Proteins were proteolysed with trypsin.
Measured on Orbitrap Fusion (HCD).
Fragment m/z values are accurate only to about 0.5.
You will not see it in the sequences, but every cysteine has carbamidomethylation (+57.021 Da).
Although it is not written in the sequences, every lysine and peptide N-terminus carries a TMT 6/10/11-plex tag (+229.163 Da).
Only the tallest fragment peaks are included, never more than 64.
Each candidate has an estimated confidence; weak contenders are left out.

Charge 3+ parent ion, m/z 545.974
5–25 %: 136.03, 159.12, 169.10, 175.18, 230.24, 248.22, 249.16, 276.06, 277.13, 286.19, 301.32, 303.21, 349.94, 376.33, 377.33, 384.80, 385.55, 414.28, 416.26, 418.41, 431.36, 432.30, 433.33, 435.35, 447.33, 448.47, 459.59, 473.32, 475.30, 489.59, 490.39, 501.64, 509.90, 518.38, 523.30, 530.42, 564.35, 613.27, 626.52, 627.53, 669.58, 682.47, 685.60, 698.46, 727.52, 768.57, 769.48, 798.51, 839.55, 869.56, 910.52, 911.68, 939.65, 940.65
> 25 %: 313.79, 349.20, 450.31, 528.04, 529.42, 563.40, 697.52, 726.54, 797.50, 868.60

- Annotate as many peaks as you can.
  175.18 y1 +R; 303.21 y2 +Q; 450.31 y3 +F; 563.40 y4 +L; 726.54 y5 +Y; 797.50 y6 +A; 868.60 y7 +A; 939.65 y8 +A; 301.32 b1 +A; 414.28 b2 +L; 529.42 b3 +D; 626.52 b4 +P; 313.79 b4++; 697.52 b5 +A; 768.57 b6 +A; 384.80 b6++; 839.55 b7 +A; 910.52 b8 +A; 286.19 y2-NH3; 432.30 y3-H2O; 433.33 y3-NH3; 136.03 immonium Y; 530.42 b3 isotope; 564.35 y4 isotope; 627.53 b4 isotope; 698.46 b5 isotope; 727.52 y5 isotope; 769.48 b6 isotope; 798.51 y6 isotope; 869.56 y7 isotope; 911.68 b8 isotope; 940.65 y8 isotope

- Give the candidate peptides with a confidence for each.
  ALDPAAAAYLFQR [confident, 99%]

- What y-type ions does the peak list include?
  y1, y2, y3, y4, y5, y6, y7 and y8.

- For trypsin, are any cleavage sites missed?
  No missed cleavages.